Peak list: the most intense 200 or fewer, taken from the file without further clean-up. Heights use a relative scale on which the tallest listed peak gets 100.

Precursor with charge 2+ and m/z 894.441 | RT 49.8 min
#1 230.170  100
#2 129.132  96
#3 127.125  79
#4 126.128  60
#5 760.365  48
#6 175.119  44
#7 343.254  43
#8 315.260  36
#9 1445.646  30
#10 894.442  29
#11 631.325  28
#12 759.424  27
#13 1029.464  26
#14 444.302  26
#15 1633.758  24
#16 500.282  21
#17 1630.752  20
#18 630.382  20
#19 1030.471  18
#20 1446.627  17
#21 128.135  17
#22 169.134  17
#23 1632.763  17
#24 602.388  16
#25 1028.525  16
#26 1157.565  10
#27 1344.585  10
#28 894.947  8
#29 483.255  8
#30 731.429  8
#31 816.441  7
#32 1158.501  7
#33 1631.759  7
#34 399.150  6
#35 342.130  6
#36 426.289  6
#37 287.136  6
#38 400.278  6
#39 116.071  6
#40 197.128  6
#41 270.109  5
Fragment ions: 175.119 (y1 +R) | 500.282 (y4 +PVE) | 631.325 (y5 +M) | 760.365 (y6 +E) | 1029.464 (y9 +GPN[Deamidated]) | 1158.501 (y10 +E) | 1344.585 (y11 +W) | 1445.646 (y12 +T) | 343.254 (b1 +[TMT6plex]-I) | 444.302 (b2 +T) | 630.382 (b3 +W) | 759.424 (b4 +E) | 816.441 (b5 +G) | 1028.525 (b7 +PN[Deamidated]) | 1157.565 (b8 +E) | 287.136 (y2-NH3) | 483.255 (y4-NH3) | 426.289 (b2-H2O) | 315.260 (a1) | 602.388 (a3) | 731.429 (a4) | 894.442 (p++) | 169.134 (int PV-CO) | 197.128 (int PV) | 270.109 (int GPN[Deamidated]) | 342.130 (int PN[Deamidated]E) | 399.150 (int EGPN[Deamidated]) | 230.170 (tag ion) | 126.128 (reporter) | 127.125 (reporter) | 128.135 (reporter) | 129.132 (reporter) | 894.947 (p++ 13C) | 1030.471 (y9 13C)
Proposed sequence: [TMT6plex]-ITWEGPN[Deamidated]EMPVER
ID confidence: 99%
Modified residues: a TMT 6/10/11-plex tag on the N-terminus and deamidation on N7
Calculated monoisotopic mass: 1786.8763 Da
Explained intensity: 90%
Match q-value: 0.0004
Protein match: Serotransferrin (tfa, B8JL43)
Protein's organism: Danio rerio

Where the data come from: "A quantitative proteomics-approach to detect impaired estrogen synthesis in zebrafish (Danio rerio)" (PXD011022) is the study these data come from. The sample was prepared from Danio rerio. The sample: material: testis; time: 21 days exposure. The peptides come from proteins digested with trypsin. Source instrument: Q Exactive.